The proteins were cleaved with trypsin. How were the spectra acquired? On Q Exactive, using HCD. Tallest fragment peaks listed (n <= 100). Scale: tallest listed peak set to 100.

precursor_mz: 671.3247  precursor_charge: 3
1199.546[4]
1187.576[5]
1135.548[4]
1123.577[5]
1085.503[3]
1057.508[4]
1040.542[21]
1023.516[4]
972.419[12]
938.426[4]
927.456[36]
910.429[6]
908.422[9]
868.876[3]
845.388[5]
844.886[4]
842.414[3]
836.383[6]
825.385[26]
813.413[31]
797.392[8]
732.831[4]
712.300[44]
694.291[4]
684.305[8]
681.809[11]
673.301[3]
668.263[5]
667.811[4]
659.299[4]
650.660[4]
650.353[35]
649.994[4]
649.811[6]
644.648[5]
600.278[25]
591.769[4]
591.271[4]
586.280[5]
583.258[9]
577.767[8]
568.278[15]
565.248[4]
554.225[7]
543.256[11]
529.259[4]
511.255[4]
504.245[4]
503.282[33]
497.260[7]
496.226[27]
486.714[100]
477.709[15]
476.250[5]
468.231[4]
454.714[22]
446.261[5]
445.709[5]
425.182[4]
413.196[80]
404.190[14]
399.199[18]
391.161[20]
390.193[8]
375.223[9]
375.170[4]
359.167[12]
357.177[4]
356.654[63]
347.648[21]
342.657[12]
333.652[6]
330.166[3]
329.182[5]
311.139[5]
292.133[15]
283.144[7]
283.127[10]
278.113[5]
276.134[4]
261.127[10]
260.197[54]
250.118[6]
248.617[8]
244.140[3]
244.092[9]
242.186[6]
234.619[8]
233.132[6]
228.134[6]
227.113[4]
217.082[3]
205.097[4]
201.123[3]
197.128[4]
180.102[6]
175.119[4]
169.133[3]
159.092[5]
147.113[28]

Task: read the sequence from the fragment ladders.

A neutral mass of 2010.952 Da follows from the precursor at m/z 671.3247 with charge 3+.

y ions, from the C-terminus, starting at water plus a proton (19.018):
y1 147.113: +128.095 = K
y2 260.197: +113.084 = L/I
y3 375.223: +115.026 = D
y4 446.261: +71.038 = A
y5 503.282: +57.021 = G
y6 650.353: +147.071 = F
y7 813.413: +163.060 = Y
y8 927.456: +114.043 = N
y9 1040.542: +113.086 = L/I
y10 1187.576: +147.034 = M(+15.99)
From the last y ion up to MH+: 824.38 = a gap, not read here

b series, read from the N-terminus, starting from a proton (1.007):
b2 244.140: +243.133 = maybe D + K, or R + S; order not shown
b3 359.167: +115.027 = D
b4 496.226: +137.059 = H
b5 583.258: +87.032 = S
b6 712.300: +129.042 = E
b7 825.385: +113.085 = L/I
b8 972.419: +147.034 = M(+15.99)
b9 1085.503: +113.084 = L/I
b10 1199.546: +114.043 = N

Partial sequence: [gap 243.133]DHSELM[Oxidation]LNYFGADLK. Any L could be I.

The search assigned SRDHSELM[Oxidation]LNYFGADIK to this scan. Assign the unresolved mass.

SR weighs 243.133, for the gap of 243.133.
Calculated mass 2010.947 Da; observed 2010.952 Da.

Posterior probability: 0.99
Annotated peaks: 147.11: y1, 205.10: internal-FG, 217.08: internal-SE, 227.11: b2-NH3, 228.13: internal-LN, 233.13: internal-LM[Oxidation]-CO, 242.19: y2-H2O, 244.09: internal-GAD, 244.14: b2, 248.62: b4²⁺, 250.12: internal-NY-CO, 260.20: y2, 261.13: internal-LM[Oxidation], 276.13: internal-FGA, 278.11: internal-NY, 283.13: b5-H2O²⁺, 283.14: internal-YF-CO, 292.13: b5²⁺, 311.14: internal-YF, 330.17: internal-SEL, 347.65: b6-H2O²⁺, 356.65: b6²⁺, 357.18: internal-GADI, 359.17: b3, 375.17: internal-M[Oxidation]LN, 375.22: y3, 391.16: internal-FGAD, 404.19: b7-H2O²⁺, 413.20: b7²⁺, 425.18: internal-NYF, 446.26: y4, 468.23: a4, 477.71: b8-H2O²⁺, 486.71: b8²⁺, 496.23: b4, 503.28: y5, 543.26: b9²⁺, 565.25: b5-H2O, 583.26: b5, 591.27: b10-H2O²⁺, 591.77: b10-NH3²⁺, 600.28: b10²⁺, 649.99: p-CH4SO³⁺, 650.35: y6, 673.30: b11-NH3²⁺, 681.81: b11²⁺, 684.31: a6, 694.29: b6-H2O, 712.30: b6, 797.39: a7, 813.41: y7, 825.39: b7, 908.42: b8-CH4SO, 910.43: y8-NH3, 927.46: y8, 972.42: b8, 1023.52: y9-NH3, 1040.54: y9, 1057.51: a9, 1085.50: b9, 1123.58: y10-CH4SO, 1135.55: b10-CH4SO, 1187.58: y10, 1199.55: b10